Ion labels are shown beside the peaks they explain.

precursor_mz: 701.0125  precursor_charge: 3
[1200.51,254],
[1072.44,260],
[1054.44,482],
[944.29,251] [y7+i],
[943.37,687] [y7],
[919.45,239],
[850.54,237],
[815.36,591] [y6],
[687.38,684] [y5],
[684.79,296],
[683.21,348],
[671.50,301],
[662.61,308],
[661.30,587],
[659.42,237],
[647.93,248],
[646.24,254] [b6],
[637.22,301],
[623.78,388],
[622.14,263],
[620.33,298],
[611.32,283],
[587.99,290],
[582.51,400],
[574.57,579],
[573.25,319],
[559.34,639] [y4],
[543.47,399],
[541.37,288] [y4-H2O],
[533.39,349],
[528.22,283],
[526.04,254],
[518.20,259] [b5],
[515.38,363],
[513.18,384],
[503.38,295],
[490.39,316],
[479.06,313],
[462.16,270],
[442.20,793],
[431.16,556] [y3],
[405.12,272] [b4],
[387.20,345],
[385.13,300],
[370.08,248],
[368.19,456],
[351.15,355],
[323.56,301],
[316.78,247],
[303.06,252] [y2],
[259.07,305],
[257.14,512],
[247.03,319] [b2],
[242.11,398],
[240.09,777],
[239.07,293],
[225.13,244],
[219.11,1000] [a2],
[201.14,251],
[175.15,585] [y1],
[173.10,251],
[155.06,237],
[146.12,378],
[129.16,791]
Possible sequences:
#1 M(ox)VSALQQQQQQQQQQQR (secure, 99%)
Modified residues: oxidation on M1
Formula: C83H141N31O31S
Theoretical neutral mass: 2100.0130 Da
Precursor error: +1.2 ppm
Bonds covered: 11 of 16
Measured neutral mass: 2100.016 Da

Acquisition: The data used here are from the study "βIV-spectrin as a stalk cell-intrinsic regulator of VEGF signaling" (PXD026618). Material from Mus musculus was analysed. Recorded for this sample: material: endothelial cells. Mass spectrometer used: Orbitrap Fusion Lumos. Expect fragment mass errors of up to 0.5 m/z.